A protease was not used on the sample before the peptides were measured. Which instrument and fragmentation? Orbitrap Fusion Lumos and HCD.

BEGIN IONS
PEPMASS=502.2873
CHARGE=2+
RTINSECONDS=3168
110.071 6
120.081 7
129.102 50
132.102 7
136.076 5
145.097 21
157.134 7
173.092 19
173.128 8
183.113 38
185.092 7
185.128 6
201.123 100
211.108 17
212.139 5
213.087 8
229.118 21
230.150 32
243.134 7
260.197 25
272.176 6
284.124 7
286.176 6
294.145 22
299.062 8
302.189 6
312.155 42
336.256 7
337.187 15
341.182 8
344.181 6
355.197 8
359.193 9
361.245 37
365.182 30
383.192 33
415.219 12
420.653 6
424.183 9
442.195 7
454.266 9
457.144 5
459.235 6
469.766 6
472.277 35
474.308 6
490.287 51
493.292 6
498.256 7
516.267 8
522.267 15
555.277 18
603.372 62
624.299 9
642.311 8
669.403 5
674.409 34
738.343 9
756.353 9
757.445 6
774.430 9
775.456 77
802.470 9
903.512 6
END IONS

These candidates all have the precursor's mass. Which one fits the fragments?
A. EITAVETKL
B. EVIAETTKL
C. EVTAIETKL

C: EVTAIETKL. Matches (b and y ions) = 7 for A, 5 for B and 9 for C.

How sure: 0.99
Marked peaks: y1 132.102 | int TA-28 145.097 | int AI-28 157.134 | int TA 173.092 | int AI 185.128 | a2 201.123 | b2-18 211.108 | int TK-18 212.139 | b2 229.118 | int TK 230.150 | int IE 243.134 | y2 260.197 | int TAI 286.176 | y5(2+) 302.189 | b3-18 312.155 | int ETK-18 341.182 | int IET 344.181 | int ETK 359.193 | y3 361.245 | b4-18 383.192 | int TAIE 415.219 | y4-18 472.277 | y4 490.287 | y5 603.372 | y6 674.409 | y7-18 757.445 | y7 775.456